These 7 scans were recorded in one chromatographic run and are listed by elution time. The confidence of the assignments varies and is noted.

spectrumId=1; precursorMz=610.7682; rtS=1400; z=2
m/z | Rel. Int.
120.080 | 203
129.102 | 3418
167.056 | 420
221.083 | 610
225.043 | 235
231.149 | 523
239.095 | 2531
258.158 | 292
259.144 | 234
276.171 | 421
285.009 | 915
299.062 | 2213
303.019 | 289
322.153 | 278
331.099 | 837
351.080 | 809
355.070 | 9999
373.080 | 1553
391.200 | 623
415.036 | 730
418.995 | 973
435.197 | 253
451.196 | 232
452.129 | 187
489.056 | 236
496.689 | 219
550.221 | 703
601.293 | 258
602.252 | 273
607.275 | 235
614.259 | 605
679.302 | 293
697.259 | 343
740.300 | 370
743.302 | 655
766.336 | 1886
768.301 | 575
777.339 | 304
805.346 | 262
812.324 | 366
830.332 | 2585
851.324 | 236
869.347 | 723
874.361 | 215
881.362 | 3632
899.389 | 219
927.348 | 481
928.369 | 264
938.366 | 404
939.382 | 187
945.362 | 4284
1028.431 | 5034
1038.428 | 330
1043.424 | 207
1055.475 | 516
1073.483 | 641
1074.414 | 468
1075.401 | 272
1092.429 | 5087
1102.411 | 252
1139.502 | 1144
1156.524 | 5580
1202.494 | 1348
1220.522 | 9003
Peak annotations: 322.153 = y2, 451.196 = y3, 614.259 = y4, 743.302 = y5, 830.332 = y6, 945.362 = y7, 1092.429 = y8, 276.171 = b2, 391.200 = b3, 607.275 = b5, 1055.475 = b8, 679.302 = y5-CH4SO, 766.336 = y6-CH4SO, 812.324 = y6-H2O, 927.348 = y7-H2O, 1028.431 = y8-CH4SO, 1074.414 = y8-H2O, 1075.401 = y8-NH3, 258.158 = b2-H2O, 259.144 = b2-NH3, 881.362 = b7-H2O, 602.252 = prec-NH3^2+, 1220.522 = prec, 120.080 = immonium F
Candidate sequences:
- KFDSEYERM[Oxidation] [0.99]

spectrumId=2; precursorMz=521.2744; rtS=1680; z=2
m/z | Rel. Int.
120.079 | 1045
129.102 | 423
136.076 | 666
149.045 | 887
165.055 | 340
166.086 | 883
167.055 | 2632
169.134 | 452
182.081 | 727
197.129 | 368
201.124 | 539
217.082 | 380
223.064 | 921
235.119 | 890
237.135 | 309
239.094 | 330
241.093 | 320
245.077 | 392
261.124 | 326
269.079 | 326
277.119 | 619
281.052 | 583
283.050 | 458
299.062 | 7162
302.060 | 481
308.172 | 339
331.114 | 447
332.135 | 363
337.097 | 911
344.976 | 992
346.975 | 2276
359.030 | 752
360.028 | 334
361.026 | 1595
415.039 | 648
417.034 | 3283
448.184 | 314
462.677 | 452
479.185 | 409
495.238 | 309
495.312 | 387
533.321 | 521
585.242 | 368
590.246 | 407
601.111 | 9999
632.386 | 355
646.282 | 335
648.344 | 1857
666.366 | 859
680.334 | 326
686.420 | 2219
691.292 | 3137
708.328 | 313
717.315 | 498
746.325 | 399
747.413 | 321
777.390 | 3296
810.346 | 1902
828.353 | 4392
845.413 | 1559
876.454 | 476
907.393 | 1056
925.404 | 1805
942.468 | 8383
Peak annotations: 166.086 = y1, 646.282 = y5, 717.315 = y6, 845.413 = y7, 942.468 = y8, 197.129 = b2, 533.321 = b5, 632.386 = b6, 747.413 = b7, 876.454 = b8, 277.119 = y2-H2O, 169.134 = a2, 120.079 = immonium F
Candidate sequences:
- VPKAHVDEF [0.99]

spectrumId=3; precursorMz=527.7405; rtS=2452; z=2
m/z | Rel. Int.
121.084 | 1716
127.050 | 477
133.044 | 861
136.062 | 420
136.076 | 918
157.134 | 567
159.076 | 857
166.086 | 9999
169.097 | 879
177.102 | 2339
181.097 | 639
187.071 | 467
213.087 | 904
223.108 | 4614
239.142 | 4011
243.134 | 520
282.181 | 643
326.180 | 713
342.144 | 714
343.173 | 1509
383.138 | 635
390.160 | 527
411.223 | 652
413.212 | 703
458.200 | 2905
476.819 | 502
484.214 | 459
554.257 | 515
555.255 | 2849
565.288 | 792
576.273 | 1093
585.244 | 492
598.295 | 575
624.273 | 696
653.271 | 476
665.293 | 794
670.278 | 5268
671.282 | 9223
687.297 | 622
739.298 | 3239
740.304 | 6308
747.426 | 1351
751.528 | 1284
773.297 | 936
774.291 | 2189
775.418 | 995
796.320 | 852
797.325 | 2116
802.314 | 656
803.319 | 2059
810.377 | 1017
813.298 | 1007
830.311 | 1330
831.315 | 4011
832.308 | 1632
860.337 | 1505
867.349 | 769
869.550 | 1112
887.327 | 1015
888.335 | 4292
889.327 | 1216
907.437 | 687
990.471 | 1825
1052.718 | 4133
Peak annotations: 326.180 = y3, 413.212 = y4, 576.273 = y5, 810.377 = y7, 907.437 = y8, 181.097 = b2-CH4SO, 665.293 = b6-CH4SO, 136.076 = immonium Y
Candidate sequences:
- M[Oxidation]PSFYSHGL [0.90]

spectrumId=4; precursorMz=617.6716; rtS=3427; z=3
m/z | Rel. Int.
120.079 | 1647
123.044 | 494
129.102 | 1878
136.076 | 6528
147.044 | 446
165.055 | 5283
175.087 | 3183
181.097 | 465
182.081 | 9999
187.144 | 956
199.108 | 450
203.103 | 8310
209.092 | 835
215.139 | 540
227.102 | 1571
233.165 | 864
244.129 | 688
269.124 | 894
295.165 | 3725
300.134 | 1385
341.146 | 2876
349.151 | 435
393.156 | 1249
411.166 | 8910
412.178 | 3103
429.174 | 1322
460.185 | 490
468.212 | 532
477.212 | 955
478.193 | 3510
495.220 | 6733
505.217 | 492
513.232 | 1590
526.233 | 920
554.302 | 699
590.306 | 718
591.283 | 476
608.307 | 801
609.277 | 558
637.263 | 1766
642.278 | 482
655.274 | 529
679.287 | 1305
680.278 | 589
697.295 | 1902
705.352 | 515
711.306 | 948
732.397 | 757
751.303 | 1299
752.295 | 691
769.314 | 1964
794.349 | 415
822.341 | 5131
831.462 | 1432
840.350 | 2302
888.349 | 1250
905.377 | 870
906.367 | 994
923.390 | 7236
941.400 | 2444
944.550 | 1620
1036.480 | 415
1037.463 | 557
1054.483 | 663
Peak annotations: 203.103 = y2, 732.397 = b6, 831.462 = b7, 944.550 = b8, 244.129 = b4-NH3^2+, 233.165 = a2, 120.079 = immonium F, 136.076 = immonium Y
Candidate sequences:
- FLDKIDVIKQADYVPS [0.90]

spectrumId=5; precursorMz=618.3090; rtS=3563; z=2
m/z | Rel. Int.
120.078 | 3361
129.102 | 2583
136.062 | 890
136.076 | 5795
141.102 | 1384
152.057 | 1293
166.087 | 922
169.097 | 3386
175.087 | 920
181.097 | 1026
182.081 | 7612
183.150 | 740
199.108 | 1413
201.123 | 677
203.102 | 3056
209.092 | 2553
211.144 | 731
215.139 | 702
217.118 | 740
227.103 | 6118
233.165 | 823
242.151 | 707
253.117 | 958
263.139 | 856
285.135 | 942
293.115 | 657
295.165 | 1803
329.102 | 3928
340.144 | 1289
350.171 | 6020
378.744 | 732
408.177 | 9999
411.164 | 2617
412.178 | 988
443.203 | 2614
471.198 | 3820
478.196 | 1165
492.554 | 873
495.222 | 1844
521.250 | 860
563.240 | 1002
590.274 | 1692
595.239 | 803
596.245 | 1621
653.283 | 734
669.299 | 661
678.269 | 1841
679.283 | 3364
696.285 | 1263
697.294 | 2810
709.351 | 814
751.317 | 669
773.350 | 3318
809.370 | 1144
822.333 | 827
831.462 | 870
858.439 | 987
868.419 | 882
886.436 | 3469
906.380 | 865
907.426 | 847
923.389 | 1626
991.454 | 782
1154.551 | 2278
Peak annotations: 182.081 = y1, 253.117 = y2, 350.171 = y3, 773.350 = b7, 886.436 = b8, 181.097 = b2-CH4SO, 709.351 = b7-CH4SO, 868.419 = b8-H2O, 858.439 = a8, 136.076 = immonium Y
Candidate sequences:
- M[Oxidation]PTQELGLPAY [0.70]
- none of these [0.30]

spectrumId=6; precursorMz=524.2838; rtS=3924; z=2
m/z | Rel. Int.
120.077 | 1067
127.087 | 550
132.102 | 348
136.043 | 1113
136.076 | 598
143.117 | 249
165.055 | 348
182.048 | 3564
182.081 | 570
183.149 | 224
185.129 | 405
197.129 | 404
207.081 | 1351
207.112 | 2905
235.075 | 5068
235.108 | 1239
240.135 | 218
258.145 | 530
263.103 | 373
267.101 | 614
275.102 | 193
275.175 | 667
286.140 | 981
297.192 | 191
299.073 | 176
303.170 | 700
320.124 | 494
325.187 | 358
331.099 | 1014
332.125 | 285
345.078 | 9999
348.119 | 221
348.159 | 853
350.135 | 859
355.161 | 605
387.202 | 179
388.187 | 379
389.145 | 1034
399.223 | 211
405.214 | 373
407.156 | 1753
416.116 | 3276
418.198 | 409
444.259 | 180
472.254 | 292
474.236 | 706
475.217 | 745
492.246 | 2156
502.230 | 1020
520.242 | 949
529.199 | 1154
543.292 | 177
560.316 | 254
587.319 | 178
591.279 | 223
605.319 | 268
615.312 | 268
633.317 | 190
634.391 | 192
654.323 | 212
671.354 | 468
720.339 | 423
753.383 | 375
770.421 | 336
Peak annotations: 267.101 = y2, 197.129 = b2, 634.391 = b7, 720.339 = y7-H2O
Candidate sequences:
- VPIPAGVFTM[Oxidation] [0.90]

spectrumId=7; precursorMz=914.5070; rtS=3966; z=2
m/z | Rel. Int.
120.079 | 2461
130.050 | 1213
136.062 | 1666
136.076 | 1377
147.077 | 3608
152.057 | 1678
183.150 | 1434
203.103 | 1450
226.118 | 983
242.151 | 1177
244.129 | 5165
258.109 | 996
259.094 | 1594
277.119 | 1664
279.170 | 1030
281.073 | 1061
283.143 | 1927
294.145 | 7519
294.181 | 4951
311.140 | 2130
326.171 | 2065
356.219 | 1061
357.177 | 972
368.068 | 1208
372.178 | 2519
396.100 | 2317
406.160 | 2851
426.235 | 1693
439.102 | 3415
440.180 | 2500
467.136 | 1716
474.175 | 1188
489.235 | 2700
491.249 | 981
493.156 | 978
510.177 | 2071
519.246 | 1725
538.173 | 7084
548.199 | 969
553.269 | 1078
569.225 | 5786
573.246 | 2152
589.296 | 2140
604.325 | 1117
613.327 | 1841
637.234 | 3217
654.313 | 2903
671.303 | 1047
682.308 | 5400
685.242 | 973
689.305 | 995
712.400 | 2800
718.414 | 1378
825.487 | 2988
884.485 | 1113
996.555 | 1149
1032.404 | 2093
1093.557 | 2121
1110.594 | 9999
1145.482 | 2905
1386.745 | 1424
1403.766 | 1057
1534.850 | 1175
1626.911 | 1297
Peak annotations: 147.077 = y1, 294.145 = y2, 718.414 = y6, 613.327 = b6, 712.400 = b7, 825.487 = b8, 996.555 = b10, 1110.594 = b11, 604.325 = b12^2+, 1534.850 = b15, 130.050 = y1-NH3, 277.119 = y2-NH3, 491.249 = y4-NH3, 1093.557 = b11-NH3, 1403.766 = b14-H2O, 426.235 = int. NPIT, 120.079 = immonium F
Candidate sequences:
- AENGKLVINGNPITIFQ [0.99]

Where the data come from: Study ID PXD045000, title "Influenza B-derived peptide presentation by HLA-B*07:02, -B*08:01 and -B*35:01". Taxonomy: Homo sapiens. Sample details: strain: C1R.B*35:01; material: B-lymphoblastoid cells; genotype: transfected with HLA-B*35:01; treatment: uninfected; extract: HLA class I peptides immunopurified with W6/32 antibody; fraction: pool 3. Measurement was carried out with no protease digestion. The instrument in this experiment was Q Exactive.